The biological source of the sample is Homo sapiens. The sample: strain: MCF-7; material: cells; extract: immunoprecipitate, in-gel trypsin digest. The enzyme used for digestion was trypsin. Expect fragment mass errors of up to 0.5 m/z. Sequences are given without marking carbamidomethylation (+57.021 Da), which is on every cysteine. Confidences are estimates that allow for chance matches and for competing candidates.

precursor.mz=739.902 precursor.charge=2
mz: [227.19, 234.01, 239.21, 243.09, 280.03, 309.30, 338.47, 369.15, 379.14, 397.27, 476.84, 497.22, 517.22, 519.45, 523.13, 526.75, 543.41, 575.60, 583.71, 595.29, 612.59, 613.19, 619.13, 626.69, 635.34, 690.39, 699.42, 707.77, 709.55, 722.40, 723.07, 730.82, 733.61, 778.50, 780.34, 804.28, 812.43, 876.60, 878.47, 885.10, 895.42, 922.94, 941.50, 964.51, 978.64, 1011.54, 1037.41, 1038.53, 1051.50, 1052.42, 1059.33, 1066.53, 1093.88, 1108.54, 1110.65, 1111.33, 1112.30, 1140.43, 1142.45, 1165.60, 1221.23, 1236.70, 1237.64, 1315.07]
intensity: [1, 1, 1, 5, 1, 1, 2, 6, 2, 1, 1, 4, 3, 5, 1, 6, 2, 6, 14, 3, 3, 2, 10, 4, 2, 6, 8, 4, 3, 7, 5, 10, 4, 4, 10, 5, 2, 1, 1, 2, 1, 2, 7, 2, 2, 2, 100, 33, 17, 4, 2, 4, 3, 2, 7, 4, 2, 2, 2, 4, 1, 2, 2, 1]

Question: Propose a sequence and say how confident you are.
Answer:
1) VE(+14.02)AKPEVQSQPPR (strong, 90%)

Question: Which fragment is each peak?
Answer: y3+ +PPR = 369.15, y4+ +Q = 497.22, y9+ = 1037.41, y9++ = 519.45, y10+ +K = 1165.60, y10++ = 583.71, y11++ +A = 619.13, y12++ +E(+14.02) = 690.39, b2+ +VE(+14.02) = 243.09, b8+ = 895.42, b10+ +SQ = 1110.65, precursor-H2O++ = 730.82, y9+ isotope = 1038.53